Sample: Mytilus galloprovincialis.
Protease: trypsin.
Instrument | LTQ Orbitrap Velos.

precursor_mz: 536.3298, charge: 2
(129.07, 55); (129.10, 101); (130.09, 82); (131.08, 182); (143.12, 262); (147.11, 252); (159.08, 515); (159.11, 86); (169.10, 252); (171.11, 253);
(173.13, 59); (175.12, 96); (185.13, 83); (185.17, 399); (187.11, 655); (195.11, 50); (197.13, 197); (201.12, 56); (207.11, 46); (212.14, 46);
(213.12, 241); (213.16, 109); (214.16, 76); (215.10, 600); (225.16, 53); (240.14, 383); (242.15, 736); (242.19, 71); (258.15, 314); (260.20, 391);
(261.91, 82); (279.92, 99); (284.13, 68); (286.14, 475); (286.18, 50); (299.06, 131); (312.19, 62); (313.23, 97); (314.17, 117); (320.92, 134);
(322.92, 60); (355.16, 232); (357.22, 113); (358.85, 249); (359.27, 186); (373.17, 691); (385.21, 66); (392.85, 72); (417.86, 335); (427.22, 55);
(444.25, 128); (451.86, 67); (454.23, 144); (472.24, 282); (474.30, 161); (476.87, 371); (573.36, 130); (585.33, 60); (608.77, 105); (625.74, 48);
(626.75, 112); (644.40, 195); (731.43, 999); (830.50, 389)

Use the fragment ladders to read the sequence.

The precursor appears at m/z 536.3298 with charge 2+; its neutral mass is 1070.645 Da.

y fragments, read from the C-terminus, starting with one water and one proton (19.018):
y1 147.11: +128.09 = K
y2 260.20: +113.09 = L/I
y3 359.27: +99.07 = V
y4 474.30: +115.03 = D
y5 573.36: +99.06 = V
y6 644.40: +71.04 = A
y7 731.43: +87.03 = S
y8 830.50: +99.07 = V
Final y -> MH+: 241.15 = a gap that could be L/I + Q

b series (read from the N-terminus; start 1.007, a proton):
b? 129.07: +128.06 = a gap that could be Q, or A + G
b? 242.15: +113.08 = L/I

Partial sequence: <gap 128.06>LVSAVDVLK. L = Leu or Ile.

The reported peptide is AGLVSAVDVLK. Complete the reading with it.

Gap 128.06 -> AG (128.059)
Its calculated mass is 1070.634 Da, and the precursor gives 1070.645.

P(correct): 99%
Matched peaks: 731.43 -> y(7), 242.15 -> b(3), 373.17 -> internal SAVD, 286.14 -> internal AVD, 260.20 -> y(2), 830.50 -> y(8), 240.14 -> internal VSA-H2O, 258.15 -> internal VSA, 147.11 -> y(1), 644.40 -> y(6), 359.27 -> y(3), 474.30 -> y(4), 573.36 -> y(5), 314.17 -> internal VDV, 357.22 -> y(7)-H2O++, 129.10 -> y(1)-H2O, 130.09 -> y(1)-NH3, 214.16 -> a(3), 242.19 -> y(2)-H2O, 385.21 -> internal AVDV, 129.07 -> b(2)